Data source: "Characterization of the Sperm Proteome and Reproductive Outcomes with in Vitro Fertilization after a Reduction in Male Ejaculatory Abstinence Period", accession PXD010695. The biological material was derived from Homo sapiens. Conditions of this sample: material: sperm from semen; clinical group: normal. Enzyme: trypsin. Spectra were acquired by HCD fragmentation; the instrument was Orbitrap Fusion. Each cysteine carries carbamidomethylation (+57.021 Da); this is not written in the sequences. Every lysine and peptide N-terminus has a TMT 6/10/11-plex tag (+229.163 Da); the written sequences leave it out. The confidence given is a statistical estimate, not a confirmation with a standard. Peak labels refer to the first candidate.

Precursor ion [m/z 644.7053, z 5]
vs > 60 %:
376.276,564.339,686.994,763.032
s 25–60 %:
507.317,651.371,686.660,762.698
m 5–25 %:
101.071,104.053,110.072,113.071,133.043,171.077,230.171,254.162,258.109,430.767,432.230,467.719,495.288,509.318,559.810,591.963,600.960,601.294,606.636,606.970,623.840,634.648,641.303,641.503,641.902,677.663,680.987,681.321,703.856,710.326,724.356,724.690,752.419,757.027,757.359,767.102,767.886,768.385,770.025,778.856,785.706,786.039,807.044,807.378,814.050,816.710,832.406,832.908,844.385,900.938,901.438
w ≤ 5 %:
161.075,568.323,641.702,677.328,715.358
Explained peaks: 376.276: y1 | 507.317: y2 | 254.162: y2²⁺ | 564.339: y3 | 651.371: y4 | 752.419: y5 | 710.326: y10²⁺ | 778.856: y11²⁺ | 432.230: b2 | 430.767: b4²⁺ | 495.288: b5²⁺ | 559.810: b6²⁺ | 623.840: b7²⁺ | 703.856: b8²⁺ | 767.886: b9²⁺ | 832.406: b10²⁺ | 900.938: b11²⁺ | 600.960: b11³⁺ | 686.660: b13³⁺ | 724.356: b14³⁺ | 770.025: b15³⁺ | 641.303: p-NH3⁵⁺ | 258.109: EQ internal | 101.071: imm(Q) | 104.053: imm(M) | 110.072: imm(H) | 133.043: imm(C(cam)) | 230.171: intact tag | 601.294: b11³⁺ 13C | 641.503: p-NH3⁵⁺ 13C | 641.702: p-NH3⁵⁺ 13C2 | 641.902: p-NH3⁵⁺ 13C3 | 686.994: b13³⁺ 13C | 724.690: b14³⁺ 13C | 768.385: b9²⁺ 13C | 832.908: b10²⁺ 13C | 901.438: b11²⁺ 13C
Candidate peptides:
1. SDKAEEQCQEHQELDCTSGMK, carrying a sodium ion in place of a proton (+21.982 Da) at an undetermined site	90%
Source protein: A-kinase anchor protein 4 (AKAP4, Q5JQC9) | Residues: 670-690 | Organism: Homo sapiens